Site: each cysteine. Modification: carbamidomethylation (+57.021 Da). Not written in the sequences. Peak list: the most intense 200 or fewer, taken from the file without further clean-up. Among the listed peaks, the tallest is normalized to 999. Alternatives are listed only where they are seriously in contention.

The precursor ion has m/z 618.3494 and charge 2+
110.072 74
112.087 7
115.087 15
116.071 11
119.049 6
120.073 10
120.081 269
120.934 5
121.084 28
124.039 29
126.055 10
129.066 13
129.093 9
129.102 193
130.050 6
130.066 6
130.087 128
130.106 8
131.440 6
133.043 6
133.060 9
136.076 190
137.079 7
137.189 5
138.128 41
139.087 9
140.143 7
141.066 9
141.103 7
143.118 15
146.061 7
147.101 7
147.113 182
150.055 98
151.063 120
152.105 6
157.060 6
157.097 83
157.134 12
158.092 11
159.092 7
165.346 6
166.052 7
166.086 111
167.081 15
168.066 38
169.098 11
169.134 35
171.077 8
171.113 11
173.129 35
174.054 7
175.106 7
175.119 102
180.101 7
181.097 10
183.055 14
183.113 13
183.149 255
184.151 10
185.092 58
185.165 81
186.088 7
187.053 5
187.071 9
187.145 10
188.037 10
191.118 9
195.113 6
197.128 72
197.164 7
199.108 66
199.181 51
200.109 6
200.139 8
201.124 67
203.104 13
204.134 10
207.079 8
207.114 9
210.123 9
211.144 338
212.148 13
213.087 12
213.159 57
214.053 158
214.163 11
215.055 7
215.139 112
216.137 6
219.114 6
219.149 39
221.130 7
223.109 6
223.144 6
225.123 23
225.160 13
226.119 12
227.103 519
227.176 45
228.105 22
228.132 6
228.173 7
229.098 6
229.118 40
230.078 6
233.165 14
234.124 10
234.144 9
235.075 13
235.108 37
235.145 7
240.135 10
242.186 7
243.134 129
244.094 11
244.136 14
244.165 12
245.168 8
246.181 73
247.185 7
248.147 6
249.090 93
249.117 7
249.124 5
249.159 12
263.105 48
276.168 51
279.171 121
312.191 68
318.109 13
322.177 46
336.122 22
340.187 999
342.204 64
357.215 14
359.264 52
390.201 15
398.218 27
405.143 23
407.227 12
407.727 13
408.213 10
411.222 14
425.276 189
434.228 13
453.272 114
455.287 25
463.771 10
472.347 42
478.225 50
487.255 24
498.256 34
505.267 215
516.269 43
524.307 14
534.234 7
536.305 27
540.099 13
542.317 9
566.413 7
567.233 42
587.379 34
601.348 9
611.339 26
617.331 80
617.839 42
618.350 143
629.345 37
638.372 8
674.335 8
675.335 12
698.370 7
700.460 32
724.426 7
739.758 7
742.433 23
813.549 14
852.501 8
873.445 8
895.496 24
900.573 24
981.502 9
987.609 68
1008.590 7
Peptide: TM[Oxidation]SSLIDILVK (prob. 90%)
Mods: oxidation on M2
Elemental formula: C54H98N12O18S
Monoisotopic mass: 1234.6843 Da
Mass error: -0.0 ppm
Bond coverage: 9 of 10
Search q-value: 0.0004
Order not shown by the fragments: T1-M2
Peak identities: {"129.102": "y1-H2O", "130.087": "y1-NH3", "147.113": "y1", "185.092": "b2-CH4SO", "228.173": "y2-H2O", "246.181": "y2", "247.185": "y2 isotope", "249.090": "b2", "318.109": "b3-H2O", "336.122": "b3", "359.264": "y3", "405.143": "b4-H2O", "472.347": "y4", "587.379": "y5", "618.350": "parent++", "700.460": "y6", "813.549": "y7", "900.573": "y8", "987.609": "y9"}

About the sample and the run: The study covers Spodoptera frugiperda and Trichoplusia ni. Conditions of this sample: strain: Sf21; material: cells; extract: tryptic peptides, high pH reversed-phase prefractionated; method: MaxQuant Andromeda peak list, HCD FTMS. Proteolysis: trypsin. Fragment m/z values are singly charged equivalents where a charge could be assigned, and as recorded otherwise.